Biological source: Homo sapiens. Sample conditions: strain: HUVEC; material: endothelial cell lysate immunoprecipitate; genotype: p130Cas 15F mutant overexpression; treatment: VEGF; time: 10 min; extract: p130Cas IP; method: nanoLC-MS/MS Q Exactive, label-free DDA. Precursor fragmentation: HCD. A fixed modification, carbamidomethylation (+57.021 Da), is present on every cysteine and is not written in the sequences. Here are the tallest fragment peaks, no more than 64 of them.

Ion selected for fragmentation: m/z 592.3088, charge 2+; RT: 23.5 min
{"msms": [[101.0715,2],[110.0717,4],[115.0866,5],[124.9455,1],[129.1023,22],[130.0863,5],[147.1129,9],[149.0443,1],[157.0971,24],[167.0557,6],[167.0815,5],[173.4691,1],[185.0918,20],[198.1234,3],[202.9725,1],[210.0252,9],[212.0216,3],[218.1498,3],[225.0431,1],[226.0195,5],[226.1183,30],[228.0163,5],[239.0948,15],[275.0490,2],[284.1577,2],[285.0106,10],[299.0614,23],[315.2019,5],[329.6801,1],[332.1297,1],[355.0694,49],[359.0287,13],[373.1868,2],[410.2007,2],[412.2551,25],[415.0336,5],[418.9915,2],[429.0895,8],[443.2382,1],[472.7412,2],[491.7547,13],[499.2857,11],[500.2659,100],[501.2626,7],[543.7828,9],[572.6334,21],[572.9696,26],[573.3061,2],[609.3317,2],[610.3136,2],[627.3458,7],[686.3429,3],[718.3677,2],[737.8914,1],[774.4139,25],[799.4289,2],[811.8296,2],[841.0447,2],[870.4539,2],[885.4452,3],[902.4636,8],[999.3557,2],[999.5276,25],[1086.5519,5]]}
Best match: PSPQFQSPPAK (confidence 99%)
Modifications: none
Chemical formula: C54H82N14O16
Share of listed intensity explained: 60%
From protein: Breast cancer anti-estrogen resistance protein 1 (BCAR1, P56945)
Location: 133-143
Protein's organism: Homo sapiens
Order not shown by the fragments: none
Fragment ions: immonium Q (101.0715); y1-H2O (129.1023); y1-NH3 (130.0863); y1 (147.1129); a2 (157.0971); b2-H2O (167.0815); b2 (185.0918); internal PQ-CO (198.1234); y2 (218.1498); internal PQ (226.1183); y3 (315.2019); internal PQF (373.1868); b4 (410.2007); y4 (412.2551); y9-NH3++ (491.7547); y5 (499.2857); y9++ (500.2659); y10++ (543.7828); y6-H2O (609.3317); y6-NH3 (610.3136); y6 (627.3458); y7 (774.4139); y8-NH3 (885.4452); y8 (902.4636); y9 (999.5276); y10 (1086.5519)